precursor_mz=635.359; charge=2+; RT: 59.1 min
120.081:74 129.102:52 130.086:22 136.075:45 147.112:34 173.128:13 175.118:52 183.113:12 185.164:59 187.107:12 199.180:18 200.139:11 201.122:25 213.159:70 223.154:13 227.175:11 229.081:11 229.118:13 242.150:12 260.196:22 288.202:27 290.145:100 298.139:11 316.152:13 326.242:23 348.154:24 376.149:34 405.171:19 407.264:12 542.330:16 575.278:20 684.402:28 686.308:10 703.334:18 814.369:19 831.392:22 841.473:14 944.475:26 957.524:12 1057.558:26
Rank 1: VLLLQQGLN(+0.98)DR (high, 99%)
Modifications: deamidation on N9
Molecular formula: C55H96N16O18
Monoisotopic mass: 1268.7089 Da
Explained intensity: 52%
Bonds covered: 8 of 10
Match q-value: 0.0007
Measured neutral mass: 1268.703 Da
Peak labels: 175.118 y1 | 185.164 a2 | 199.180 int(LL-CO) | 201.122 int(LN(+0.98)-CO) | 213.159 b2 | 227.175 int(LL) | 229.118 int(LN(+0.98)) | 242.150 int(LQ) | 290.145 y2 | 326.242 b3 | 405.171 y3 | 575.278 y5 | 686.308 y6-NH3 | 703.334 y6 | 814.369 y7-NH3 | 831.392 y7 | 944.475 y8 | 1057.558 y9

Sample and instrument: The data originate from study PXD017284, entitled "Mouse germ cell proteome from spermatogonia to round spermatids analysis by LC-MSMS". Taxon: Mus musculus. Sample details: material: male germ cells; fraction: fraction 2. Digestion of the proteins employed trypsin. Data were collected with HCD fragmentation on Q Exactive HF.